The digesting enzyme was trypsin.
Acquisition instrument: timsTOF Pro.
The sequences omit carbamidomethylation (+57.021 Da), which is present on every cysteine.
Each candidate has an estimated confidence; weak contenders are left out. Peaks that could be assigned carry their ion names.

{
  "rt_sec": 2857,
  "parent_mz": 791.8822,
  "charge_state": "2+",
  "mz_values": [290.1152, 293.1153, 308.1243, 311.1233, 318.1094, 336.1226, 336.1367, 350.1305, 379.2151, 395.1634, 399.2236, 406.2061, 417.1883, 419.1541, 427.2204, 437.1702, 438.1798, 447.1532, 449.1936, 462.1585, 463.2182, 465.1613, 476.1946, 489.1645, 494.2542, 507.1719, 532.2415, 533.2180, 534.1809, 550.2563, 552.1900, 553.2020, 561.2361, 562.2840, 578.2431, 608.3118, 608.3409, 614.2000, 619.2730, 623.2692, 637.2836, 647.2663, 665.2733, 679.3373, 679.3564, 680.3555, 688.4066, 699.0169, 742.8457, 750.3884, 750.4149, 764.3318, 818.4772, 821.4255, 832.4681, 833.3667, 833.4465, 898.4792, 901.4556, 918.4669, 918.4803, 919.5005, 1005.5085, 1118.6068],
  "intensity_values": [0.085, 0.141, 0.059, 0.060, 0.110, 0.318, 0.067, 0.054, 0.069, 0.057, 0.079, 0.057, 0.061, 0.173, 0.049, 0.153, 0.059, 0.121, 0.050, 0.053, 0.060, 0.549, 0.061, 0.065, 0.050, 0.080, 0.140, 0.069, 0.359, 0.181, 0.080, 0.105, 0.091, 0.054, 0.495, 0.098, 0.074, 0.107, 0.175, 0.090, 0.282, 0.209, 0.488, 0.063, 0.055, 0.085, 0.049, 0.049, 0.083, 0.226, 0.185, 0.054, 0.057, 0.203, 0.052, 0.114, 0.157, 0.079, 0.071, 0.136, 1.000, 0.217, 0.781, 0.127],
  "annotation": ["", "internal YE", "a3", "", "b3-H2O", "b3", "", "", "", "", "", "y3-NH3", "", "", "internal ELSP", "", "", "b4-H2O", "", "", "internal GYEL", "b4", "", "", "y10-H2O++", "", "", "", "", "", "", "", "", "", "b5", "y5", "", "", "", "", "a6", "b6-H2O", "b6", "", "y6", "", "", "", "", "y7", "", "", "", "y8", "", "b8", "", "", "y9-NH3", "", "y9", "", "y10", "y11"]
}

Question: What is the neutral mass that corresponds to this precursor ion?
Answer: 1581.750 Da, from (m/z − 1.00728) × 2.

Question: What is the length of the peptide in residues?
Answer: Peptide length = 15 residues.

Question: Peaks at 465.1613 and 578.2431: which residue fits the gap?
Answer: Gap 113.0818: leucine or isoleucine (L/I), residue mass 113.0841.

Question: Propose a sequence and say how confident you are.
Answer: N[+0.9840]GYELSPAAAANFTR
Probability: 98%

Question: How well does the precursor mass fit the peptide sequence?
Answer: The expected m/z is 791.8784, making the error +4.7 ppm.

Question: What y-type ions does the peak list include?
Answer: y5, y6, y7, y8, y9, y10 and y11.